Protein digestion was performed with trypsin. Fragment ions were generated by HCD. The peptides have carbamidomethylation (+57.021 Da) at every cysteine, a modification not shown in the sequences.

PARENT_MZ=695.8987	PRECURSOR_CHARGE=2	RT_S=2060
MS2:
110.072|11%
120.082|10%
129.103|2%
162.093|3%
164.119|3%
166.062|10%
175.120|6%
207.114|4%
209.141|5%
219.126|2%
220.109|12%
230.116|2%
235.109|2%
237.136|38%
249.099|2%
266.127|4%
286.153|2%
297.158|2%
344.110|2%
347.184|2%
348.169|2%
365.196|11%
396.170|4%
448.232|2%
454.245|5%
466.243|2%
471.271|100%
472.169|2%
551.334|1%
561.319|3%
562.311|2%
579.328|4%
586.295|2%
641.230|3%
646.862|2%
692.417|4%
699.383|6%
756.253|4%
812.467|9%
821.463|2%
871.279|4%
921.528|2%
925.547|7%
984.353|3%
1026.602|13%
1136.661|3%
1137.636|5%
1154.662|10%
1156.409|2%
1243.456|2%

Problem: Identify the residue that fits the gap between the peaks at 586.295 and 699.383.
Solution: Observed difference: 113.088. Matching residue: leucine or isoleucine (L/I). Residue mass: 113.084.

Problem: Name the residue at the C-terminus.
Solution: R (arginine).

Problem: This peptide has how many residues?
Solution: 12 residues.

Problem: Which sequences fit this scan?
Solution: VHQTLILDPAQR
Certainty: 0.99

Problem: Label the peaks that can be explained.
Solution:
110.072,immonium H
175.120,y1
209.141,a2
219.126,b2-H2O
230.116,internal QT
237.136,b2
266.127,internal HQ
286.153,y2-NH3
297.158,internal PAQ
347.184,b3-H2O
348.169,b3-NH3
365.196,b3
448.232,b4-H2O
454.245,y4-NH3
466.243,b4
471.271,y4
551.334,a5
561.319,b5-H2O
579.328,b5
586.295,y5
692.417,b6
699.383,y6
812.467,y7
925.547,y8
1026.602,y9
1137.636,y10-NH3
1154.662,y10

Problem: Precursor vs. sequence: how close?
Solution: The m/z calculates to 695.8937, so the error is +7.2 ppm.

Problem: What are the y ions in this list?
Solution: y1, y4, y5, y6, y7, y8, y9 and y10.

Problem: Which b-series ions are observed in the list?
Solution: b2, b3, b4, b5 and b6.